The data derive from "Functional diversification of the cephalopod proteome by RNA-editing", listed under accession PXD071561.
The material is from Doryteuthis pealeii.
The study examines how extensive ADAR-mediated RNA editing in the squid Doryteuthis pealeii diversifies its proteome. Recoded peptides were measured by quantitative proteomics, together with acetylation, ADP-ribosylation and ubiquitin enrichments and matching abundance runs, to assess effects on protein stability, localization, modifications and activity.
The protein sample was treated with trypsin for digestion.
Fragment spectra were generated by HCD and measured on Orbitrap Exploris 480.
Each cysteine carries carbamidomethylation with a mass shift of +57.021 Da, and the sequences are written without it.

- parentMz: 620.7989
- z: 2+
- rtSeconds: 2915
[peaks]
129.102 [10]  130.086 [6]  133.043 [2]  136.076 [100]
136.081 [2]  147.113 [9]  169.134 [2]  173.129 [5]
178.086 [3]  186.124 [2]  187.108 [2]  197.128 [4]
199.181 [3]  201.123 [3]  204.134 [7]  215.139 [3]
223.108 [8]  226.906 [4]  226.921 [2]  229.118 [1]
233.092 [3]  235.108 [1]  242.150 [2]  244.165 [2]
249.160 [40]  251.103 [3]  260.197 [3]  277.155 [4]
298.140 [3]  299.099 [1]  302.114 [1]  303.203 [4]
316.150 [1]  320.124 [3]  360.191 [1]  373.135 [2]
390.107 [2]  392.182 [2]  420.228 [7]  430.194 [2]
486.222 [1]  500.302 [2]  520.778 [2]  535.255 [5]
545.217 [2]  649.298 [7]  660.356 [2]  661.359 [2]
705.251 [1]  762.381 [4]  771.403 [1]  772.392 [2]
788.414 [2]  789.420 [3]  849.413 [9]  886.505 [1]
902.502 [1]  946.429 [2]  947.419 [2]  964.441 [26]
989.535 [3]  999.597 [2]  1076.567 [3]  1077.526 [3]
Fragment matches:
147.113 → y1
260.197 → y2
420.228 → y3
535.255 → y4
649.298 → y5
762.381 → y6
849.413 → y7
964.441 → y8
1077.526 → y9
277.155 → b2
392.182 → b3
129.102 → y1-H2O
130.086 → y1-NH3
316.150 → y5-H2O²⁺
946.429 → y8-H2O
947.419 → y8-NH3
249.160 → a2
173.129 → internal-SL-CO
201.123 → internal-SL
229.118 → internal-ID
390.107 → internal-NDC
430.194 → internal-DSLN
133.043 → immonium C(cam)
136.076 → immonium Y
Best match: YIDSLNDCLK (prob. 99%)
PTMs: only the fixed ones
Chemical formula: C53H85N13O19S
Calculated monoisotopic mass: 1239.5805 Da
Matched intensity: 72%
Backbone bonds with an ion: 9 of 9
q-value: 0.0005
Observed mass: 1239.583 Da